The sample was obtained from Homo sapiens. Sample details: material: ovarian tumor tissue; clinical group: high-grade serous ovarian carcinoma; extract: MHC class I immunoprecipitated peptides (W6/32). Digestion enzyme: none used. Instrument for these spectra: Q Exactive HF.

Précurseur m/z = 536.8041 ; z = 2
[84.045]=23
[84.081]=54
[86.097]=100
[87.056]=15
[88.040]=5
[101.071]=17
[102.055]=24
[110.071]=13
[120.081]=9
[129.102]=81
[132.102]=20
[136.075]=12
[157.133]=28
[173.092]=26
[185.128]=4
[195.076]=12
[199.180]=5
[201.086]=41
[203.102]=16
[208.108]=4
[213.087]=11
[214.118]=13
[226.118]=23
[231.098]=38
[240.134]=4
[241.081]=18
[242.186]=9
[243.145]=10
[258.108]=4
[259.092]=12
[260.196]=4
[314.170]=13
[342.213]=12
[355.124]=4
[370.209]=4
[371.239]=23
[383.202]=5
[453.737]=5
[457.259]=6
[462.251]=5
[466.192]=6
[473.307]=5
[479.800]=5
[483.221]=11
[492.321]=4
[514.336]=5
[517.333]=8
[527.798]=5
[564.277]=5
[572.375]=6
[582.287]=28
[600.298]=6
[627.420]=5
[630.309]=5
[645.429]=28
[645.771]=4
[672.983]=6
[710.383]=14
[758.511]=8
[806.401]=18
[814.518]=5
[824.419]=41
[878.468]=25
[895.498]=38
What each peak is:
y1 +L: 132.102
y4 +KNV: 473.307
y5 +V: 572.375
y7 +NK: 814.518
b2 +EE: 259.092
b5 +NKV: 600.298
b2-H2O: 241.081
b3-H2O: 355.124
b4-H2O: 483.221
b5-H2O: 582.287
b6-H2O: 710.383
b7-H2O: 824.419
b8-H2O^2: 462.251
a1: 102.055
a2: 231.098
precursor-H2O^2: 527.798
int(NKV): 342.213
imm E-H2O: 84.045
imm K-NH3: 84.081
imm L/I: 86.097
imm N: 87.056
Possible peptides:
1. EENKVKNVL, probability 99%
Modifications: none; Matched intensity: 44%; Cleavages seen: 4 of 8; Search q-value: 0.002; Source protein: 1-phosphatidylinositol 4,5-bisphosphate phosphodiesterase eta-1 (PLCH1, Q4KWH8); Protein positions: 265-273; Order not fixed by the main ion series: N3-K4, K6-V8